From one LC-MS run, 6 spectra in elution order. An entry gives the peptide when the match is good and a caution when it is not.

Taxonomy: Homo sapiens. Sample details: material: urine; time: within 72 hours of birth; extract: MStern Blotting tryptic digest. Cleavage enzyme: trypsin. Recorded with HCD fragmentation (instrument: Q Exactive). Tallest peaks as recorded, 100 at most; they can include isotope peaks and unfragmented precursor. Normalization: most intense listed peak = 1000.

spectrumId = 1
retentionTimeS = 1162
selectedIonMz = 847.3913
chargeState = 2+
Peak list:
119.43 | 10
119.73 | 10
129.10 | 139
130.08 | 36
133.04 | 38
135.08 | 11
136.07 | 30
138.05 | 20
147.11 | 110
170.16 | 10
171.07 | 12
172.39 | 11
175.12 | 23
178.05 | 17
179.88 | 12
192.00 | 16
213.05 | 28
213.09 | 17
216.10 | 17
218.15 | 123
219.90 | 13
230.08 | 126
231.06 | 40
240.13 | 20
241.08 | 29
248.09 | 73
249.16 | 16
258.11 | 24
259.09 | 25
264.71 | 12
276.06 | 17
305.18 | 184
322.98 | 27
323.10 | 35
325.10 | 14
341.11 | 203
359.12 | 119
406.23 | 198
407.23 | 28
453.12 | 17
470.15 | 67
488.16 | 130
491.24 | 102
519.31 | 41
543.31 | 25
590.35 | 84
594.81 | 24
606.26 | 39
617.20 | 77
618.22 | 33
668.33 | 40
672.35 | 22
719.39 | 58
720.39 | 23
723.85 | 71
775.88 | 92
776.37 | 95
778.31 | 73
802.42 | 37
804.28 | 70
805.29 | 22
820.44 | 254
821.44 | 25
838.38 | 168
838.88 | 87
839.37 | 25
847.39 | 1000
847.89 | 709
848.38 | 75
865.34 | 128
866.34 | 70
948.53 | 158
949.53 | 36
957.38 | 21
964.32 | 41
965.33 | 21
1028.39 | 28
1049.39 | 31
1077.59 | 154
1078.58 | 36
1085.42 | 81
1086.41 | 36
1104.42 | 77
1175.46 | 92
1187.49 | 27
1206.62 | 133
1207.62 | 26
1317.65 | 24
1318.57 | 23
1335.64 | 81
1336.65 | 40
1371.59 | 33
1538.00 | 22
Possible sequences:
1) (fo)-DSQEEEKTEALTSAK - 90%
Mods: formylation on the N-terminus
Mass error: -0.6 ppm
Peaks accounted for:
m/z 847.39: p(2+)
m/z 847.89: p(2+) iso1
m/z 820.44: y(8)
m/z 341.11: b(3)-H2O
m/z 406.23: y(4)
m/z 305.18: y(3)
m/z 838.38: p-H2O(2+)
m/z 948.53: y(9)
m/z 1077.59: y(10)
m/z 129.10: y(1)-H2O
m/z 1206.62: y(11)
m/z 488.16: b(4)
m/z 218.15: y(2)
m/z 359.12: b(3)
m/z 147.11: y(1)
m/z 776.37: y(14)(2+) iso1
m/z 775.88: y(14)(2+)
m/z 1175.46: b(10)
m/z 838.88: p-H2O(2+) iso1
m/z 590.35: y(6)
m/z 1335.64: y(12)
m/z 1104.42: b(9)
m/z 617.20: b(5)
m/z 723.85: y(13)-NH3(2+)
m/z 470.15: b(4)-H2O
m/z 719.39: y(7)
m/z 519.31: y(5)
m/z 231.06: b(2)
m/z 668.33: y(12)(2+)
m/z 1336.65: y(12) iso1
m/z 802.42: y(8)-H2O
m/z 130.08: y(1)-NH3
m/z 949.53: y(9) iso1
m/z 1371.59: b(12)-H2O
m/z 241.08: int. EE-H2O
m/z 213.05: b(2)-H2O
m/z 407.23: y(4) iso1
m/z 1207.62: y(11) iso1
m/z 259.09: int. EE
m/z 821.44: y(8) iso1
m/z 258.11: int. QE
m/z 1317.65: y(12)-H2O
m/z 594.81: y(11)-H2O(2+)
m/z 957.38: b(8)-H2O
m/z 216.10: int. SQ

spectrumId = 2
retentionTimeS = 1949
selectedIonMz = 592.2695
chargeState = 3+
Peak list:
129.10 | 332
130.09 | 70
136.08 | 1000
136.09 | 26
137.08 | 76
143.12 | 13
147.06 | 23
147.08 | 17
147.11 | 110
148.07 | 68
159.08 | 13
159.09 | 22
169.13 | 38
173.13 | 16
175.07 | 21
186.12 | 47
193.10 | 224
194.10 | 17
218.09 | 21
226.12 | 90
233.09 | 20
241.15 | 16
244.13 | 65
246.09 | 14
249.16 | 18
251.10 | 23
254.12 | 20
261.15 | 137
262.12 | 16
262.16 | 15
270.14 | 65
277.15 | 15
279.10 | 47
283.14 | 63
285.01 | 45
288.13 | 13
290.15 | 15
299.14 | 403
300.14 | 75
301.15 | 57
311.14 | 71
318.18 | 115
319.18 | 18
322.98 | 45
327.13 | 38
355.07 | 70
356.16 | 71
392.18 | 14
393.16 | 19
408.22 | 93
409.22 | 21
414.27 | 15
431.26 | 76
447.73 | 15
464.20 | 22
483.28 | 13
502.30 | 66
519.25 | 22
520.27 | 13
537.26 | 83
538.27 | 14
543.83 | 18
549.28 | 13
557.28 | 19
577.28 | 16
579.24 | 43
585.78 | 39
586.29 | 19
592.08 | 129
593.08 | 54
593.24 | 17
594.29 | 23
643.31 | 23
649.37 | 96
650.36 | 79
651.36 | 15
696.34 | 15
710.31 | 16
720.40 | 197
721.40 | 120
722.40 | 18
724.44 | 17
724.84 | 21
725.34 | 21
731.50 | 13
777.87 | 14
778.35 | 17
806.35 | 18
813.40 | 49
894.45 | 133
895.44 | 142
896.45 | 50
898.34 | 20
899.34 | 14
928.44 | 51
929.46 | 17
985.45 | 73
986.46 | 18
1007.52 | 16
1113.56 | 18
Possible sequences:
1) YYYD(cam)GKDYIEFNK - 35%
2) YYYDGKD(cam)YIEFNK - 25%
3) YYYDGK(cam)DYIEFNK - 15%
Peaks accounted for (best match):
m/z 136.08: immonium Y
m/z 299.14: a(2)
m/z 129.10: y(1)-H2O
m/z 261.15: y(2)
m/z 147.11: y(1)
m/z 408.22: y(3)
m/z 537.26: y(4)
m/z 650.36: y(5)
m/z 137.08: immonium Y iso1
m/z 300.14: a(2) iso1
m/z 130.09: y(1)-NH3
m/z 244.13: y(2)-NH3
m/z 301.15: int. GKD
m/z 928.44: y(7)
m/z 813.40: y(6)
m/z 279.10: int. DY
m/z 186.12: int. GK
m/z 327.13: b(2)
m/z 251.10: int. DY-CO
m/z 643.31: y(10)(2+)
m/z 519.25: y(4)-H2O
m/z 724.84: y(11)(2+)
m/z 725.34: y(11)(2+) iso1
m/z 409.22: y(3) iso1
m/z 557.28: y(9)(2+)
m/z 249.16: int. YI-CO
m/z 806.35: b(12)-NH3(2+)
m/z 1113.56: y(9)
m/z 262.12: int. FN
m/z 262.16: y(2) iso1
m/z 277.15: int. YI
m/z 651.36: y(5) iso1
m/z 538.27: y(4) iso1

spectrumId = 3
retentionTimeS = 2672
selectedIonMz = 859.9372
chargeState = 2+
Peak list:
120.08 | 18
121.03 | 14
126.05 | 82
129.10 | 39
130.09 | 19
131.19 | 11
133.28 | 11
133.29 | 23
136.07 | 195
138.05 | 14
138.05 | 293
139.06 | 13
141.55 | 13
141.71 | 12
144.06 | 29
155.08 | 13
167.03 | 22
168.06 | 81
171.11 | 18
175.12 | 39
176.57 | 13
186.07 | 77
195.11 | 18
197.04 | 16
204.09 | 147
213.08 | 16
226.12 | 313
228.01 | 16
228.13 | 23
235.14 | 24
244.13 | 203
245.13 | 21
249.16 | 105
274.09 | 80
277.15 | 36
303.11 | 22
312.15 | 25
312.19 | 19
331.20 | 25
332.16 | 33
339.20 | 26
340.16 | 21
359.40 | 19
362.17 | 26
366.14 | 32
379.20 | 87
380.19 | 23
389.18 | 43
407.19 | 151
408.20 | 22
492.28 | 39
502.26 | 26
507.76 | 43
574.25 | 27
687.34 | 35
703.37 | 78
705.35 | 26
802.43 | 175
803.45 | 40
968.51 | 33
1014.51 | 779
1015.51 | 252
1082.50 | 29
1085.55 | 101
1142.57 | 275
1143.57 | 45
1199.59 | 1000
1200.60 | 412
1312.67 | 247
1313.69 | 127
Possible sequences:
1) GSVYIGGAPDVAT(fo)LTGGR - 45%
2) GSVYIGGAPDVATLT(fo)GGR - 45%
Peaks accounted for (best match):
m/z 1199.59: y(13)
m/z 1014.51: y(10)
m/z 1200.60: y(13) iso1
m/z 226.12: b(3)-H2O
m/z 1142.57: y(12)
m/z 1015.51: y(10) iso1
m/z 1312.67: y(14)
m/z 244.13: b(3)
m/z 136.07: immonium Y
m/z 802.43: y(8)
m/z 407.19: b(4)
m/z 249.16: int. YI-CO
m/z 1085.55: y(11)
m/z 379.20: a(4)
m/z 703.37: y(7)
m/z 1143.57: y(12) iso1
m/z 507.76: y(10)(2+)
m/z 389.18: b(4)-H2O
m/z 175.12: y(1)
m/z 277.15: int. YI
m/z 687.34: b(8)-H2O
m/z 502.26: b(5)-H2O
m/z 705.35: b(8)
m/z 312.15: int. PDV
m/z 228.13: int. IGG
m/z 408.20: b(4) iso1
m/z 245.13: b(3) iso1
m/z 171.11: int. IG
m/z 213.08: int. PD

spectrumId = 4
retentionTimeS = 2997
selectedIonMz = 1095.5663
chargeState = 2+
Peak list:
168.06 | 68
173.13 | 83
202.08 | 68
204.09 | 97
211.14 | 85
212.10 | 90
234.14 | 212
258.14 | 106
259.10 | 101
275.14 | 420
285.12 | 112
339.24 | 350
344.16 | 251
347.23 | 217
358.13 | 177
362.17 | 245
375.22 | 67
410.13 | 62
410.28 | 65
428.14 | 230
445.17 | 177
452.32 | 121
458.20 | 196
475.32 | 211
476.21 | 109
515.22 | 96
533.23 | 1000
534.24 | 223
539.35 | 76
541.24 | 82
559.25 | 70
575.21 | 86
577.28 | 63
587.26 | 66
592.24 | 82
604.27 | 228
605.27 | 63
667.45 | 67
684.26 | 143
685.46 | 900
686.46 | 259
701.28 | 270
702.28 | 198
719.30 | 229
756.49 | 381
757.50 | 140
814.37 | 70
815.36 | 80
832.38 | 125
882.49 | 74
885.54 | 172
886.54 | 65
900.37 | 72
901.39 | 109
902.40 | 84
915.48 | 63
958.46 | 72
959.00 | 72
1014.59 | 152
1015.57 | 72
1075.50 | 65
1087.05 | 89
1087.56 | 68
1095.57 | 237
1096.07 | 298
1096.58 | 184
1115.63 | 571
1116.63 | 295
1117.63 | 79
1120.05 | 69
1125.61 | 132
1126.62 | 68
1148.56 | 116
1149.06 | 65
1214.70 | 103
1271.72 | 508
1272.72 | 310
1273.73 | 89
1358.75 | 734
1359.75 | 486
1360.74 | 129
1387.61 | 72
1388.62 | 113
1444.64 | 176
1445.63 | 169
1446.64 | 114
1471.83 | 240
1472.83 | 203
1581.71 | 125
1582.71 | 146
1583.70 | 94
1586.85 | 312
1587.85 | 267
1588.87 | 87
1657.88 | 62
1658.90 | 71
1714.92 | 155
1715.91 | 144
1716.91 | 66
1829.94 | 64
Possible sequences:
1) (fo)-VFSNGADLSGVTEEAPLKLSK - 40%
Peaks accounted for:
m/z 533.23: b(5)
m/z 685.46: y(6)
m/z 1358.75: y(13)
m/z 1115.63: y(10)
m/z 1271.72: y(12)
m/z 1359.75: y(13) iso1
m/z 275.14: b(2)
m/z 756.49: y(7)
m/z 339.24: int. PLK
m/z 1586.85: y(15)
m/z 1272.72: y(12) iso1
m/z 1096.07: p(2+) iso1
m/z 1116.63: y(10) iso1
m/z 701.28: b(7)-H2O
m/z 1587.85: y(15) iso1
m/z 686.46: y(6) iso1
m/z 344.16: b(3)-H2O
m/z 362.17: b(3)
m/z 1471.83: y(14)
m/z 1095.57: p(2+)
m/z 719.30: b(7)
m/z 604.27: b(6)
m/z 534.24: b(5) iso1
m/z 347.23: y(3)
m/z 234.14: y(2)
m/z 475.32: y(4)
m/z 1472.83: y(14) iso1
m/z 702.28: b(7)-NH3
m/z 458.20: b(4)-H2O
m/z 1096.58: p(2+) iso2
m/z 358.13: int. NGAD
m/z 885.54: y(8)
m/z 1714.92: y(17)
m/z 1014.59: y(9)
m/z 1715.91: y(17) iso1
m/z 757.50: y(7) iso1
m/z 1360.74: y(13) iso2
m/z 832.38: b(8)
m/z 452.32: int. PLKL
m/z 476.21: b(4)
m/z 258.14: int. LSG
m/z 1214.70: y(11)
m/z 259.10: int. SNG
m/z 515.22: b(5)-H2O
m/z 1087.05: p-NH3(2+)
m/z 1273.73: y(12) iso2
m/z 211.14: int. PL
m/z 815.36: b(8)-NH3
m/z 1117.63: y(10) iso2
m/z 539.35: int. PLKLS
m/z 814.37: b(8)-H2O
m/z 202.08: int. SN
m/z 1087.56: p-NH3(2+) iso1
m/z 667.45: y(6)-H2O
m/z 1716.91: y(17) iso2
m/z 410.28: int. APLK
m/z 1075.50: b(11)
m/z 886.54: y(8) iso1
m/z 605.27: b(6) iso1

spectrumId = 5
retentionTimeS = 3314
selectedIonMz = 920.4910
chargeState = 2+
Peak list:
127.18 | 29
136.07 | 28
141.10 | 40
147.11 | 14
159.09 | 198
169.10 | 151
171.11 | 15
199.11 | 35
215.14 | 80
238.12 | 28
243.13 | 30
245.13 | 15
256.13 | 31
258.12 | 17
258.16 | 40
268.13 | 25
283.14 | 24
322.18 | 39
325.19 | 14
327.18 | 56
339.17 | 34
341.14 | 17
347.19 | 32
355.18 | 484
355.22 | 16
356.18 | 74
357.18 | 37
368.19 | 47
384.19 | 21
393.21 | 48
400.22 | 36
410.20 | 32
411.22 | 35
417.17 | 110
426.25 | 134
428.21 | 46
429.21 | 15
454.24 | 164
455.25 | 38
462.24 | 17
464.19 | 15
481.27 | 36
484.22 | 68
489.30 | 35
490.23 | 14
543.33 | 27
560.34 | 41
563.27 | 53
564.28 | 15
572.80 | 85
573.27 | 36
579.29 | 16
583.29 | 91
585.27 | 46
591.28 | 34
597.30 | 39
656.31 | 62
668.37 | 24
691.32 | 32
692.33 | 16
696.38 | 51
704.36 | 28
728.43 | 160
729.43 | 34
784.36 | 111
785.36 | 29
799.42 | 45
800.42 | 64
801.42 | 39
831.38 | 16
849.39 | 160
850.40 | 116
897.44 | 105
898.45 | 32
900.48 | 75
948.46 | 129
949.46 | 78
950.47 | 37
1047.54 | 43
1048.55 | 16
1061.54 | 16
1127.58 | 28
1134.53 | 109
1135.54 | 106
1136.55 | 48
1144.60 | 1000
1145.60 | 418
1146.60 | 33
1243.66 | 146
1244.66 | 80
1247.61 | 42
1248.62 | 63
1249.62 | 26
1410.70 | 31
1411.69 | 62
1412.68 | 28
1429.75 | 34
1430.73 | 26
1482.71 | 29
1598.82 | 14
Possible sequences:
1) EIPAWVPFD(cam)PAAQITK - 90%
Mods: carbamidomethylation on D9
Mass error: +5.8 ppm
Peaks accounted for:
m/z 1144.60: y(10)
m/z 355.18: int. PAW
m/z 1145.60: y(10) iso1
m/z 159.09: immonium W
m/z 454.24: int. PAWV
m/z 728.43: y(7)
m/z 1243.66: y(11)
m/z 417.17: int. PFD(cam)
m/z 572.80: y(10)(2+)
m/z 1244.66: y(11) iso1
m/z 215.14: a(2)
m/z 900.48: y(8)
m/z 356.18: int. PAW iso1
m/z 656.31: int. PFD(cam)PAA
m/z 696.38: b(6)
m/z 393.21: b(4)-H2O
m/z 368.19: int. PAAQ
m/z 799.42: y(14)(2+)
m/z 1047.54: y(9)
m/z 560.34: y(5)
m/z 597.30: b(5)
m/z 322.18: b(3)-H2O
m/z 455.25: int. PAWV iso1
m/z 357.18: int. PAW iso2
m/z 481.27: int. PAAQI
m/z 411.22: b(4)
m/z 489.30: y(4)
m/z 729.43: y(7) iso1
m/z 1429.75: y(12)
m/z 1146.60: y(10) iso2
m/z 243.13: b(2)
m/z 1127.58: y(10)-NH3
m/z 668.37: a(6)
m/z 341.14: int. D(cam)PA
m/z 579.29: b(5)-H2O
m/z 1048.55: y(9) iso1
m/z 147.11: y(1)

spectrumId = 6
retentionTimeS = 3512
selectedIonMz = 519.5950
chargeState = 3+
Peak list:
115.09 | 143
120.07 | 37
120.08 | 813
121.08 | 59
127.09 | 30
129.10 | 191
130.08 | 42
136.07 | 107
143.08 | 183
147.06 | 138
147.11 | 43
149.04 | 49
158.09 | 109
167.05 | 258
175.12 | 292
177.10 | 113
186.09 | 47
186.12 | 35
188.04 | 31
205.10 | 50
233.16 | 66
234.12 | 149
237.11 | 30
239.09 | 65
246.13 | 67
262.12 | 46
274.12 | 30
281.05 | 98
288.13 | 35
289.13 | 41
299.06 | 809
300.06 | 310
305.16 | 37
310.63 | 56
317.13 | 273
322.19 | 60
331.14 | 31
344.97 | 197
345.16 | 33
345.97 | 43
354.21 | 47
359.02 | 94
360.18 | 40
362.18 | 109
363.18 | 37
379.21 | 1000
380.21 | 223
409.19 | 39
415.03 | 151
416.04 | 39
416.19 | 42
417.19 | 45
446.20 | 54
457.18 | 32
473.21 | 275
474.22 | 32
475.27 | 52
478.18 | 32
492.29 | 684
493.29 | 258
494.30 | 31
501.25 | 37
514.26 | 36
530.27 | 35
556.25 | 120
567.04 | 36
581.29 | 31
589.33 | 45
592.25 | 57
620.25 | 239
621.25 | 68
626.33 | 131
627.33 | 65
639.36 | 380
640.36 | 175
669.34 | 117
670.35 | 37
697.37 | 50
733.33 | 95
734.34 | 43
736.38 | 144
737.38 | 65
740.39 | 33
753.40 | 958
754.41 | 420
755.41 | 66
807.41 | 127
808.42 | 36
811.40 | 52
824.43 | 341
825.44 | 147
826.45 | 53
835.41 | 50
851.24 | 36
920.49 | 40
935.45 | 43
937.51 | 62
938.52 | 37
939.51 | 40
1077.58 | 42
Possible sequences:
1) (carb)-AAMVGM(ox)LANFLGFR - 85%
Mods: carbamylation on the N-terminus and oxidation on M6
Mass error: -0.5 ppm
Peaks accounted for:
m/z 379.21: y(3)
m/z 753.40: y(6)
m/z 120.08: immonium F
m/z 492.29: y(4)
m/z 754.41: y(6) iso1
m/z 639.36: y(5)
m/z 824.43: y(7)
m/z 175.12: y(1)
m/z 473.21: b(5)
m/z 317.13: b(3)
m/z 493.29: y(4) iso1
m/z 620.25: b(6)
m/z 380.21: y(3) iso1
m/z 640.36: y(5) iso1
m/z 234.12: int. NF-CO
m/z 825.44: y(7) iso1
m/z 736.38: y(6)-NH3
m/z 807.41: y(7)-NH3
m/z 556.25: b(6)-CH4SO
m/z 177.10: int. GF-CO
m/z 158.09: a(2)
m/z 362.18: y(3)-NH3
m/z 733.33: b(7)
m/z 621.25: b(6) iso1
m/z 755.41: y(6) iso2
m/z 737.38: y(6)-NH3 iso1
m/z 937.51: y(8)
m/z 322.19: y(2)
m/z 121.08: immonium F iso1
m/z 592.25: a(6)
m/z 446.20: int. M(ox)LAN
m/z 826.45: y(7) iso2
m/z 475.27: y(4)-NH3
m/z 205.10: int. GF
m/z 186.09: b(2)
m/z 262.12: int. NF
m/z 416.19: b(4)
m/z 1077.58: y(10)-CH4SO
m/z 289.13: a(3)
m/z 939.51: y(8) iso2
m/z 920.49: y(8)-NH3
m/z 363.18: y(3)-NH3 iso1
m/z 938.52: y(8) iso1
m/z 305.16: y(2)-NH3
m/z 808.42: y(7)-NH3 iso1
m/z 474.22: b(5) iso1